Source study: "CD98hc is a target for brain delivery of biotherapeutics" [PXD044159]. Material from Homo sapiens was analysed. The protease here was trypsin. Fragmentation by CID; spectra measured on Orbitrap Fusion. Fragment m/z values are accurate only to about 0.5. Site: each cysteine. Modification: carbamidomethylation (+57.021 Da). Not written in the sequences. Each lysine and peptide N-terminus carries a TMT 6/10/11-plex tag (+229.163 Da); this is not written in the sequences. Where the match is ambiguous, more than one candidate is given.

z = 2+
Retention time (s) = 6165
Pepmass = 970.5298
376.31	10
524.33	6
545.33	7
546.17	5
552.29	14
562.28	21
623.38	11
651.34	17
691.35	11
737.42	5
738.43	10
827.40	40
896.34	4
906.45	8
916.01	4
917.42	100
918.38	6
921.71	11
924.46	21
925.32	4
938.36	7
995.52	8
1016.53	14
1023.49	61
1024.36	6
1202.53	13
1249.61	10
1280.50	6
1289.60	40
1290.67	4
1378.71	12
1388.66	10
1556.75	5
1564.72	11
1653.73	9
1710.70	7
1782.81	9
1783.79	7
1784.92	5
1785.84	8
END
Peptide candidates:
1) GPPAVSWVPEEGEK [very high, 99%]
Formula: C83[13C]8H140N18[15N]2O26 | Share of listed intensity explained: 86% | Bonds covered: 10 of 13 | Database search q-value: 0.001 | Protein: Sodium- and chloride-dependent betaine transporter (SLC6A12, P48065) | Position in protein: 11-24 | Measured neutral mass: 1939.045 Da | Stretches of unproven order: P3-A4, P9-E10, G12-E13
Fragment annotation:
y_1 +K	376.31
y_3 +GE	562.28
y_4 +E	691.35
y_6 +PE	917.42
y_7 +V	1016.53
y_8 +W	1202.53
y_9 +S	1289.60
y_10 +V	1388.66
y_12 +PA	1556.75
y_13 +P	1653.73
y_13^2	827.40
b_4	552.29
b_5 +V	651.34
b_6 +S	738.43
b_7 +W	924.46
b_8 +V	1023.49
b_10 +PE	1249.61
b_11 +E	1378.71
b_13 +GE	1564.72
y_3-NH3	545.33
b_7-H2O	906.45
a_4	524.33
a_5	623.38
a_8	995.52
y_6 iso1	918.38
b_7 iso1	925.32
b_8 iso1	1024.36
y_9 iso1	1290.67